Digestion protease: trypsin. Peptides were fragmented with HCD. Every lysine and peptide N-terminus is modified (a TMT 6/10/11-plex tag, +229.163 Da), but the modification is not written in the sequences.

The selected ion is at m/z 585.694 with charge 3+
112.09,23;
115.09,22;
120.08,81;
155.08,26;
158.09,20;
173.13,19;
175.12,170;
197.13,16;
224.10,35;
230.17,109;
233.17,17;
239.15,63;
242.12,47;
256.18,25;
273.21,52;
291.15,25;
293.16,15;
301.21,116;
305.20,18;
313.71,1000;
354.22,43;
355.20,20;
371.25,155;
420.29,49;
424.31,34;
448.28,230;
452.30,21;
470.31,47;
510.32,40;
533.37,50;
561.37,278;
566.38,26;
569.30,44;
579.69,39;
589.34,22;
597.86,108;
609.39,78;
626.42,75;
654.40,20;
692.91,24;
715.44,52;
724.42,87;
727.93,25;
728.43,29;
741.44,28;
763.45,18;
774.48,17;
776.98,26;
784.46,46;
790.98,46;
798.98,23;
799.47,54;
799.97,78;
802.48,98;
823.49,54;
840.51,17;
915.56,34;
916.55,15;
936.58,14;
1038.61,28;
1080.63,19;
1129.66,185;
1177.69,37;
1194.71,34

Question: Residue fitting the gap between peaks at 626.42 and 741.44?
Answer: The gap is 115.02, which matches aspartate (D), residue mass 115.03.

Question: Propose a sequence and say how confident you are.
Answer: AFLPGSLVDVRPVR - 99%

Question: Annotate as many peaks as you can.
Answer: {"y1": 175.12, "y3": 371.25, "y5": 626.42, "y5^2": 313.71, "y6": 741.44, "y7": 840.51, "y11": 1194.71, "y11^2": 597.86, "y12^2": 654.40, "y13^2": 727.93, "b1": 301.21, "b2": 448.28, "b3": 561.37, "b5": 715.44, "b6": 802.48, "b7": 915.56, "b9": 1129.66, "b11^2": 692.91, "b13^2": 790.98, "y1-NH3": 158.09, "y2-H2O": 256.18, "y3-NH3": 354.22, "y4-NH3": 510.32, "y5-NH3": 609.39, "y5-NH3^2": 305.20, "y6-NH3": 724.42, "y7-NH3": 823.49, "y8-NH3": 936.58, "y10-NH3": 1080.63, "y11-NH3": 1177.69, "y11-NH3^2": 589.34, "b6-H2O": 784.46, "a1": 273.21, "a2": 420.29, "a3": 533.37, "a6": 774.48, "p-H2O^3": 579.69, "internal-PG": 155.08, "internal-PV": 197.13, "internal-PGS-H2O": 224.10, "internal-PGS": 242.12, "internal-LPGS": 355.20, "internal-VRPV": 452.30, "internal-PGSLVD": 569.30, "imm. R-NH3": 112.09, "imm. F": 120.08, "tag ion": 230.17, "y13^2 isotope": 728.43}

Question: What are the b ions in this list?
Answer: b1, b2, b3, b5, b6, b7, b9, b11 and b13.

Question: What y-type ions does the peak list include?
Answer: y1, y3, y5, y6, y7, y11, y12 and y13.

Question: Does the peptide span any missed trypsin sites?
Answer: No.